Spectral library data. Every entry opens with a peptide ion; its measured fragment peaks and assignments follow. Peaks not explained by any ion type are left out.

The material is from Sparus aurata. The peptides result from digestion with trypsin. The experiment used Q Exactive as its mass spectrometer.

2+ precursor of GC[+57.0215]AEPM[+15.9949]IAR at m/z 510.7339
84.044;522 = imm E-H2O
86.096;1000 = imm L/I
102.055;230 = imm E
112.087;101 = imm R-NH3
133.042;79 = imm C(cam)
158.091;76 = y1-NH3
175.118;344 = y1
190.063;163 = a2
218.058;455 = b2
246.155;74 = y2
289.094;235 = b3
302.166;120 = y5^2
359.238;44 = y3
361.115;48 = C[+57.0215]AE internal
442.272;42 = y4-CH4SO
539.326;535 = y5-CH4SO
603.324;546 = y5
668.371;94 = y6-CH4SO
732.366;102 = y6
739.404;300 = y7-CH4SO
803.403;236 = y7
Estimated confidence: 0.99